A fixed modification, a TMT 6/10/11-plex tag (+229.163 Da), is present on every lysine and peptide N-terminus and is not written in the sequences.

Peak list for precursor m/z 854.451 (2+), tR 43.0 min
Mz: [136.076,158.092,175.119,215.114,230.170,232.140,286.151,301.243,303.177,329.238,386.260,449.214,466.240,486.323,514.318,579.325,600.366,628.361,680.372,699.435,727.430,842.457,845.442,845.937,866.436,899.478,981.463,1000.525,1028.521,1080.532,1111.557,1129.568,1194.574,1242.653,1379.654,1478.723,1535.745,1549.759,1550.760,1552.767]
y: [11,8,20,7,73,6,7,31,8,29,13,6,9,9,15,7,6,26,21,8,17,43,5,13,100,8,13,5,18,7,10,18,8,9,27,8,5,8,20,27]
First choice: VGQNVDGETLYAGR (0.99)
Modified residues: only the fixed ones | Elemental formula: C70[13C]4H119N20[15N]O25 | Calculated mass: 1706.8791 Da | Backbone bonds with an ion: 13 of 13 | Observed mass: 1706.887 Da
Assigned peaks:
m/z 175.12: y(1) +R
m/z 232.14: y(2) +G
m/z 303.18: y(3) +A
m/z 466.24: y(4) +Y
m/z 579.33: y(5) +L
m/z 680.37: y(6) +T
m/z 866.44: y(8) +GE
m/z 981.46: y(9) +D
m/z 1080.53: y(10) +V
m/z 1194.57: y(11) +N
m/z 1379.65: y(13) +GQ
m/z 329.24: b(1) +V
m/z 386.26: b(2) +G
m/z 514.32: b(3) +Q
m/z 628.36: b(4) +N
m/z 727.43: b(5) +V
m/z 842.46: b(6) +D
m/z 899.48: b(7) +G
m/z 1028.52: b(8) +E
m/z 1129.57: b(9) +T
m/z 1242.65: b(10) +L
m/z 158.09: y(1)-NH3
m/z 215.11: y(2)-NH3
m/z 286.15: y(3)-NH3
m/z 449.21: y(4)-NH3
m/z 1111.56: b(9)-H2O
m/z 301.24: a(1)
m/z 486.32: a(3)
m/z 600.37: a(4)
m/z 699.44: a(5)
m/z 1000.53: a(8)
m/z 845.44: precursor-H2O²⁺
m/z 845.94: precursor-NH3²⁺
m/z 136.08: imm(Y)
m/z 230.17: intact tag

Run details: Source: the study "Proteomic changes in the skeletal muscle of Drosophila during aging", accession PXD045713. Organism: Drosophila melanogaster. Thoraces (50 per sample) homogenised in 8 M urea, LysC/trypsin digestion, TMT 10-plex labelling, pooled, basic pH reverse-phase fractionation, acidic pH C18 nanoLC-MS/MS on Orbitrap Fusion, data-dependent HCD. Digestion protease: trypsin. Fragment spectra were generated by HCD and measured on Orbitrap Fusion.